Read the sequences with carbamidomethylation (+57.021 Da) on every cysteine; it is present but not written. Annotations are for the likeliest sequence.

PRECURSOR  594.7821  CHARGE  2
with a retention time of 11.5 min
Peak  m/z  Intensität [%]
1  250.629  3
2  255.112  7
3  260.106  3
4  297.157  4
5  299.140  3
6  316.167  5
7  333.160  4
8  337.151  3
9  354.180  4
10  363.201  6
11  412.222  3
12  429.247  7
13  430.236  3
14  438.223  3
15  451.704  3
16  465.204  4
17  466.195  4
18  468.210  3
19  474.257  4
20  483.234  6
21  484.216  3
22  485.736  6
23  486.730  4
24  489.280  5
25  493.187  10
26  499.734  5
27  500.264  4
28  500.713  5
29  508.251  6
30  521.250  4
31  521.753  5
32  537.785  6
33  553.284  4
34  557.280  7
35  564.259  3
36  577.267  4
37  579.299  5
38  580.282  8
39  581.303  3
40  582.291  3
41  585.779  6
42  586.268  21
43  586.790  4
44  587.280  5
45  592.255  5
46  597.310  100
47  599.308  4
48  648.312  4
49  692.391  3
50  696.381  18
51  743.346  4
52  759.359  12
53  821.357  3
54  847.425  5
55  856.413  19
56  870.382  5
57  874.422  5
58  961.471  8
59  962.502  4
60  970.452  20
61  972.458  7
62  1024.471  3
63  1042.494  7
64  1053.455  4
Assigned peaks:
363.201: y3 +TSR
500.264: y4 +H
597.310: y5 +P
696.381: y6 +V
856.413: y7 +C
970.452: y8 +N
485.736: y8²⁺
521.250: y9²⁺ +A
333.160: b3 +FAN
493.187: b4 +C
592.255: b5 +V
483.234: y4-NH3
579.299: y5-H2O
580.282: y5-NH3
1024.471: y9-NH3
564.259: a5
585.779: precursor-H2O²⁺
586.268: precursor-NH3²⁺
260.106: int CV
ID: FANCVPHTSR
Conf.: 0.99
Mods: only the fixed ones | Calculated monoisotopic mass: 1187.5506 Da | Precursor error: -0.8 ppm | Explained intensity: 55% | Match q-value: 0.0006 | Observed mass: 1187.550 Da | Order taken from the database: T8-R10

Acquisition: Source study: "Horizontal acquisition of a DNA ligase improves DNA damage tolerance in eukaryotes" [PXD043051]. The sample originates from Adineta vaga. The sample: material: whole animal soluble protein extract. The proteins underwent trypsin digestion. The instrument used was timsTOF Pro.